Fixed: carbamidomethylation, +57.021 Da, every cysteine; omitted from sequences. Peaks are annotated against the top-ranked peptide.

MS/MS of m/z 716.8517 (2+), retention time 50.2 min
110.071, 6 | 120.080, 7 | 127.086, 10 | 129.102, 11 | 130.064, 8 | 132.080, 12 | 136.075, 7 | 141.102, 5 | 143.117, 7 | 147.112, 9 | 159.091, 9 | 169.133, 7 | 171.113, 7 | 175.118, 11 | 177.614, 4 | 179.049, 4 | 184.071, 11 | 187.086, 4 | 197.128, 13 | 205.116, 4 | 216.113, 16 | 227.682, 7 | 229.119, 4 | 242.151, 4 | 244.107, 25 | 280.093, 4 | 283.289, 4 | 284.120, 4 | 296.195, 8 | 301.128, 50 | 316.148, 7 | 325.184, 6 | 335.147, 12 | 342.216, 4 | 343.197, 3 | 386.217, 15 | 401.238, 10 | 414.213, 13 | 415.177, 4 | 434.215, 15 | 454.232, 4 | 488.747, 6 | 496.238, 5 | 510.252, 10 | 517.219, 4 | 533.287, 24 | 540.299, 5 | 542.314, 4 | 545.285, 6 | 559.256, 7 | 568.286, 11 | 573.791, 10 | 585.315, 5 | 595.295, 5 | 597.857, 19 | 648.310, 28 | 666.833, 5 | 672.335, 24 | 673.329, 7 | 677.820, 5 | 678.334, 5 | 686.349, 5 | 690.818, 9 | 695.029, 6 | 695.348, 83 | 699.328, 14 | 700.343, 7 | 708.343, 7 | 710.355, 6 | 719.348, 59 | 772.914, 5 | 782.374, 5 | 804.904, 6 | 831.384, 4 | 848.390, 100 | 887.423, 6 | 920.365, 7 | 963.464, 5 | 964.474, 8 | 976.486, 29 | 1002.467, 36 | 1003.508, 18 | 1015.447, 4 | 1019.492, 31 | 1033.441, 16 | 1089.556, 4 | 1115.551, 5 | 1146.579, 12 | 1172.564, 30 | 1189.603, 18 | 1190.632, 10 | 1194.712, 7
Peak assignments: y1 175.12; y2 335.15; y3 434.22; y4 533.29; y5 648.31; y6 719.35; y7 848.39; y8 1019.49; y8^2+ 510.25; y10 1189.60; y10^2+ 595.30; b2 244.11; b3 301.13; b4 414.21; b5 585.32; y8-17 1002.47; y9-17 1115.55; y10-17 1172.56; b5-17 568.29; a2 216.11; a4 386.22; parent-17^2+ 708.34; int(GL-28) 143.12; int(GL) 171.11; W immonium 159.09
Best candidate: GWGLK(carb)EADVVCR
Confidence: very likely
Could also be: none
Formula: C61H97N19O19S
Calculated monoisotopic mass: 1431.6929 Da
Bonds covered: 10 of 11
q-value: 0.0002
Source protein: Scavenger receptor cysteine-rich type 1 protein M130 (CD163, Q86VB7)
Species: Homo sapiens
Observed mass: 1431.689 Da

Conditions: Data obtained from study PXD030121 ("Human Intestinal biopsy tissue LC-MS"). Sample species: Homo sapiens. Recorded for this sample: material: colon biopsy tissue; clinical group: severe ulcerative colitis; treatment: none (no infliximab history). Digestion protease: trypsin. Tandem mass spectra were obtained on Orbitrap Exploris 480 by means of HCD fragmentation.